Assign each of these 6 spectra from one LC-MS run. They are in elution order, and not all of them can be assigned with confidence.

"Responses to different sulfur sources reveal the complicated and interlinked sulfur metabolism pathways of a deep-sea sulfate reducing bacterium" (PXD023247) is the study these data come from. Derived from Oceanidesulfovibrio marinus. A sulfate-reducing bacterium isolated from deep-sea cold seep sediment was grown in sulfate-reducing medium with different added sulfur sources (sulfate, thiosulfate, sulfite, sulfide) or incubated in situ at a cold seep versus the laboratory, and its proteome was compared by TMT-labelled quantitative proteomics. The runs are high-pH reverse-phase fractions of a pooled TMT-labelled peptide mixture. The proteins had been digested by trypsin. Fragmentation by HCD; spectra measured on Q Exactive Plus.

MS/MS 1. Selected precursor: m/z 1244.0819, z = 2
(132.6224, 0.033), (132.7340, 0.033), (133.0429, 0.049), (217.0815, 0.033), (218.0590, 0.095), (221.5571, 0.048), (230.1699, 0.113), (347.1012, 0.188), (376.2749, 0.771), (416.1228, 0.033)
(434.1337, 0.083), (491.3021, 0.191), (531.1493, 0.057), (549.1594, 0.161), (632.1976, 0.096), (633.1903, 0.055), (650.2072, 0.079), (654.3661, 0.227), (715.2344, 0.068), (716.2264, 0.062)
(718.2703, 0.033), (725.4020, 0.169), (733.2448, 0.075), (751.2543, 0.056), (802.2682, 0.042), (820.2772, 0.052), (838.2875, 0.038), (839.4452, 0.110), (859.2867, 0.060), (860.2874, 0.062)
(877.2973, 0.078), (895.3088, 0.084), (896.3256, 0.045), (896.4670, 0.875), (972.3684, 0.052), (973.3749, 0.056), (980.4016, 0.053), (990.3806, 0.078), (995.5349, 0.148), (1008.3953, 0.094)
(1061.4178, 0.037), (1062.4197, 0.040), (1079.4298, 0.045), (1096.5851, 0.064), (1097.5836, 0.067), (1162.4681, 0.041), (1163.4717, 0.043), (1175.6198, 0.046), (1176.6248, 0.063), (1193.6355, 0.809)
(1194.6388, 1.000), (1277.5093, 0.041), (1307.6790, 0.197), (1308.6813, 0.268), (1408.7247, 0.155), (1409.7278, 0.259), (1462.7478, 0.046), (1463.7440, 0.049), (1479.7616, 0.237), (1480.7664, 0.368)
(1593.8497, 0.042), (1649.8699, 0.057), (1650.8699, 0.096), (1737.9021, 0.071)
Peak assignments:
- a1, 133.04
- internal ES, 217.08
- b2, 218.06
- tag ion, 230.17
- b3, 347.10
- y1, 376.27
- b4-H2O, 416.12
- b4, 434.13
- y2, 491.30
- b5-H2O, 531.15
- b5, 549.16
- b6-H2O, 632.20
- b6, 650.21
- y3, 654.37
- y4, 725.40
- b7-H2O, 733.24
- b7, 751.25
- b8-H2O, 820.28
- b8, 838.29
- y5, 839.45
- b9-H2O, 877.30
- b9, 895.31
- y6, 896.47
- a10, 980.40
- b10-H2O, 990.38
- y7, 995.53
- b10, 1008.40
- b11-H2O, 1061.42
- b11-H2O isotope, 1062.42
- b11, 1079.43
- y8, 1096.59
- y8 isotope, 1097.58
- b12-H2O, 1162.47
- b12-H2O isotope, 1163.47
- y9-H2O, 1175.62
- y9-H2O isotope, 1176.62
- y9, 1193.64
- y9 isotope, 1194.64
- y10, 1307.68
- y10 isotope, 1308.68
- y11, 1408.72
- y11 isotope, 1409.73
- y12-NH3, 1462.75
- y12-NH3 isotope, 1463.74
- y12, 1479.76
- y12 isotope, 1480.77
- y14, 1649.87
- y14 isotope, 1650.87
Assignment: C(cam)GESDTTSGIATNPTVGNAYDK(tmt) (prob. 99%)
Calculated mass: 2486.1434 Da | Bonds covered: 20 of 21 | Residues whose order the peaks leave open: C1-G2

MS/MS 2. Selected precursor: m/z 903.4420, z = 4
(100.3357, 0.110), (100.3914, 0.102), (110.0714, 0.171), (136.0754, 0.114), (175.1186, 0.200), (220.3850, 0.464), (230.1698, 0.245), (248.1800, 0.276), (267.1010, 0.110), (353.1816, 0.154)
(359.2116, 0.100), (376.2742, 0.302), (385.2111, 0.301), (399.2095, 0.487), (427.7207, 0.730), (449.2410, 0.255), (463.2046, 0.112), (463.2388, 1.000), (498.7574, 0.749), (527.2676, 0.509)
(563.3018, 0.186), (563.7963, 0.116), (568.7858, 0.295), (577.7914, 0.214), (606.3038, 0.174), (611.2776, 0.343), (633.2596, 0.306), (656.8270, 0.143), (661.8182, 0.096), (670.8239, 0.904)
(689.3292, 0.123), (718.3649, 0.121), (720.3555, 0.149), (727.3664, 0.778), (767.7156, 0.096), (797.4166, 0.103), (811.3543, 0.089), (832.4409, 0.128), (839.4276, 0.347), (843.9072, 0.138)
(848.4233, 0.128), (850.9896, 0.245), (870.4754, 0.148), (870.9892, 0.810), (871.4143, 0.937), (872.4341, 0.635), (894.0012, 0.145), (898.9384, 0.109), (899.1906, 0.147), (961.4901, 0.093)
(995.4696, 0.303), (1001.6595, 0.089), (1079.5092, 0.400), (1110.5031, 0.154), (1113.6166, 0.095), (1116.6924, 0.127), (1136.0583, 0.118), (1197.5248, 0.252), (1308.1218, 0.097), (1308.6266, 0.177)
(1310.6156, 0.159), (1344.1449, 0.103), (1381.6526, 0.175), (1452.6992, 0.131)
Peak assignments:
- imm H, 110.07
- imm Y, 136.08
- y1, 175.12
- tag ion, 230.17
- b1, 359.21
- b5++, 399.21
- b6++, 427.72
- y4, 463.20
- b7++, 463.24
- b8++, 498.76
- b9++, 527.27
- b3, 563.30
- b10-H2O++, 568.79
- b10++, 577.79
- b11++, 606.30
- b12-H2O++, 661.82
- b12++, 670.82
- b13-H2O++, 718.36
- b19+++, 720.36
- b13++, 727.37
- b21+++, 767.72
- b5, 797.42
- y7, 811.35
- b15++, 832.44
- y16++, 843.91
- parent-H2O++++, 898.94
- parent-NH3++++, 899.19
- y9, 995.47
- y20++, 1079.51
- y10, 1110.50
- y21++, 1136.06
- y11, 1197.52
- y25++, 1308.12
- b24++, 1308.63
- y12, 1310.62
- b25++, 1344.14
- y13, 1381.65
- y14, 1452.70
Assignment: (tmt)-EFGPHGAAGTGELPLTC(cam)PHAAISN(deam)AIYNAC(cam)GAR (prob. 99%)
Calculated mass: 3609.7296 Da | Bonds covered: 23 of 32 | Residues whose order the peaks leave open: F2-G3, P4-H5, P14-L15, T16-C17, P18-H19, Y27-A29, C30-A32

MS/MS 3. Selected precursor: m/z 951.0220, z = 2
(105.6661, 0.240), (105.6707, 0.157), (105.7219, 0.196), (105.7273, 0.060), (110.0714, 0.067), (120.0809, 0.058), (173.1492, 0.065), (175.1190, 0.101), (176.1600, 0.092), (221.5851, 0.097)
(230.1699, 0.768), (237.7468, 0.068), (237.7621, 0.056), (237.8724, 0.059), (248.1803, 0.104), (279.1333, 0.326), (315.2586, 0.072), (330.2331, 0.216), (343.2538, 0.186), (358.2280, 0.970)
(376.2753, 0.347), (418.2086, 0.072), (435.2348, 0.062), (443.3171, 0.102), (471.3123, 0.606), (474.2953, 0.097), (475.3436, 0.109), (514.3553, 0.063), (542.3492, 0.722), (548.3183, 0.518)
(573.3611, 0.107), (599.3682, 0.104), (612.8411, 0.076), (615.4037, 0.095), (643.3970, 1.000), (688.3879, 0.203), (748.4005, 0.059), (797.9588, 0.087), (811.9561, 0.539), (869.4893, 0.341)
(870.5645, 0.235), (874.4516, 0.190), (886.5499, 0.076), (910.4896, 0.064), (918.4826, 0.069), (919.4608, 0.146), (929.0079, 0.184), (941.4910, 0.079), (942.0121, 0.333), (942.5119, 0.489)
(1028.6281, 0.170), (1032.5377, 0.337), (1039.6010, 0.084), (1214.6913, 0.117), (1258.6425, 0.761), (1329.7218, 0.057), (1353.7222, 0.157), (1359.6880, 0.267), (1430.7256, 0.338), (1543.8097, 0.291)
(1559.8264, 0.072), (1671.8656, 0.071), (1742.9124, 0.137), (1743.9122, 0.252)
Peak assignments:
- tag ion, 230.17
- y2, 279.13
- a1, 330.23
- b1, 358.23
- y3-NH3, 418.21
- y3, 435.23
- a2, 443.32
- b2, 471.31
- a3, 514.36
- b3, 542.35
- y4, 548.32
- a4, 615.40
- b4, 643.40
- y6, 748.40
- b13++, 811.96
- b6, 869.49
- parent-H2O++, 942.01
- parent-NH3++, 942.51
- y9, 1032.54
- b8, 1039.60
- y11, 1258.64
- b11, 1353.72
- y12, 1359.69
- y13, 1430.73
- y14, 1543.81
Assignment: (tmt)-QLATPEGLNAELRPY (prob. 98%)
Calculated mass: 1900.0257 Da | Bonds covered: 10 of 14 | Residues whose order the peaks leave open: P5-E6, G7-L8, A10-E11, P14-Y15

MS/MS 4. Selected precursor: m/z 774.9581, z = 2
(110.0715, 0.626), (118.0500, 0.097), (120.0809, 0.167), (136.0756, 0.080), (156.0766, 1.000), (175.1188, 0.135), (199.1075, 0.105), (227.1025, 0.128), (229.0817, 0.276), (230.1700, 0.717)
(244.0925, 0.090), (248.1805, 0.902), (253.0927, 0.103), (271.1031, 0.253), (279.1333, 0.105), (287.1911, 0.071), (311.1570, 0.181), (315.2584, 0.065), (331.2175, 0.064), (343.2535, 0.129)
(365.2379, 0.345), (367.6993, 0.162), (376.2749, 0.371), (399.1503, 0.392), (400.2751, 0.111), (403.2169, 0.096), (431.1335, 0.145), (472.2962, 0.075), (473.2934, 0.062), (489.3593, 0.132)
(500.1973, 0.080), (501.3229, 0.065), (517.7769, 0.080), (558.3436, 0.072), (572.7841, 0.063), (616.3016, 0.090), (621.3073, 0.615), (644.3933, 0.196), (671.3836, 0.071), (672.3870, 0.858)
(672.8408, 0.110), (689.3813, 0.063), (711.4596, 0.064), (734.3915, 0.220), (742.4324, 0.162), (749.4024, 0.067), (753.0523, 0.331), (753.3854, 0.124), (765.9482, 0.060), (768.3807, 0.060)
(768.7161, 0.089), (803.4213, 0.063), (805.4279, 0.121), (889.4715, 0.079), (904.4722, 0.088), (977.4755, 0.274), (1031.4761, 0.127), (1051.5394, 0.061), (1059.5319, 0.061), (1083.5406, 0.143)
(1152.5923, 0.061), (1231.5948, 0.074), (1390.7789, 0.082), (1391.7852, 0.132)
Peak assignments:
- tag ion, 230.17
- b1, 287.19
- y1, 376.27
- b5-H2O, 671.38
- b5, 689.38
- parent-H2O++, 765.95
Assignment: (tmt)-GMATVIELEK(tmt) (prob. 25%); alternatively (tmt)-LEDPQFTIK(tmt) (prob. 5%); alternatively something else (prob. 70%)
The evidence is split between these peptides.

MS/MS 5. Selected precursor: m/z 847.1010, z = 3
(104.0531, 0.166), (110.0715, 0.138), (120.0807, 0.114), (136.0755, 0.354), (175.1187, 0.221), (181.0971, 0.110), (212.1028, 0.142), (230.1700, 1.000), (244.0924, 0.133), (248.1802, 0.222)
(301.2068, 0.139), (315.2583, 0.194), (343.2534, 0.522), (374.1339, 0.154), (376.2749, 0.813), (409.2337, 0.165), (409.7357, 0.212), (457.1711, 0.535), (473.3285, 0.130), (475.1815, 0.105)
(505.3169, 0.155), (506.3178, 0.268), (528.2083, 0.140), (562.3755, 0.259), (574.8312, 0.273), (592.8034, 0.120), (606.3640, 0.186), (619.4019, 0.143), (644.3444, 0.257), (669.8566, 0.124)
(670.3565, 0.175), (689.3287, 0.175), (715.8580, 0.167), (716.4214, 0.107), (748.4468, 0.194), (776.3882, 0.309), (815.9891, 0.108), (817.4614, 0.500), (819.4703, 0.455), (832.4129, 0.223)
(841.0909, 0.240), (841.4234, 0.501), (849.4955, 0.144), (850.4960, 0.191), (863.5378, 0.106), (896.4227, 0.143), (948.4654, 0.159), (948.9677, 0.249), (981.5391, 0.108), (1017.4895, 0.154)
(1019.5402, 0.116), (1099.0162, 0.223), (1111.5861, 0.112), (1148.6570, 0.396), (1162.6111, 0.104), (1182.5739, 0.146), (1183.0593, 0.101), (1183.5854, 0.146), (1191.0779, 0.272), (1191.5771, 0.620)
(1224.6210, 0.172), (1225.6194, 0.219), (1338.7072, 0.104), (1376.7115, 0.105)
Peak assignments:
- imm M, 104.05
- imm Y, 136.08
- tag ion, 230.17
- a1, 315.26
- b1, 343.25
- y1, 376.27
- y5++, 409.23
- y2, 505.32
- b2, 506.32
- y3, 606.36
- b3, 619.40
- b4, 748.45
- y5, 817.46
- parent-H2O+++, 841.09
- parent-NH3+++, 841.42
- b5, 849.50
- y13++, 896.42
- y15++, 1017.49
- y16++, 1099.02
Assignment: (tmt)-LYLETMENIYSNPNTEK(tmt) + a sodium ion in place of a proton (+21.982 Da) (site open) (prob. 90%)

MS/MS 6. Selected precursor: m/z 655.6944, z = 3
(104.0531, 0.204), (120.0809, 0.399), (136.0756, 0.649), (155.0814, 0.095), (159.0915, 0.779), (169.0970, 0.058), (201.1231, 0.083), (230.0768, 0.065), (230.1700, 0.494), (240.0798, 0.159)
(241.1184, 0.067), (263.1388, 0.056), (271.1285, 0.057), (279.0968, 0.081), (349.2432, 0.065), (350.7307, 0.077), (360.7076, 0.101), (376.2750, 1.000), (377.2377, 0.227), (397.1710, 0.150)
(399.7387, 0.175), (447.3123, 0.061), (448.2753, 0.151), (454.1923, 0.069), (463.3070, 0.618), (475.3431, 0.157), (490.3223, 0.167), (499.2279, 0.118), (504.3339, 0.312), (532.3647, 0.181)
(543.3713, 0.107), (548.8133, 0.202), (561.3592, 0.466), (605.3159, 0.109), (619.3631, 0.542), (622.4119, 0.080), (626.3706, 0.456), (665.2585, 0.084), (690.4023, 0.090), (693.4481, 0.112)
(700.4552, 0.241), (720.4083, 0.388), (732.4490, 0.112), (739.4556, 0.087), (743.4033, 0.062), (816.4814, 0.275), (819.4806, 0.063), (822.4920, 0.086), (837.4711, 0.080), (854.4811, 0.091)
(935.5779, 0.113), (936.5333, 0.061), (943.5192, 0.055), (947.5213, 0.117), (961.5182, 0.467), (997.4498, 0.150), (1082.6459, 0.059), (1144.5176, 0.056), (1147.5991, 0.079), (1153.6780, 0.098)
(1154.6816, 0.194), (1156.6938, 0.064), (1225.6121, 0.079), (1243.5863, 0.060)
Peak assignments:
- imm M, 104.05
- imm F, 120.08
- imm Y, 136.08
- tag ion, 230.17
- y1, 376.28
- b2, 448.28
- y2, 463.31
- b3, 561.36
- y3, 626.37
- internal PTGMYD, 665.26
- y4, 739.46
- b6, 816.48
- y5, 854.48
- b7, 947.52
- b9, 1225.61
Assignment: (tmt)-AFIPTGMYDLYSK(tmt) selected as M+1 (prob. 98%)
Calculated mass: 1963.0531 Da | Bonds covered: 9 of 12 | Residues whose order the peaks leave open: A1-F2, P4-G6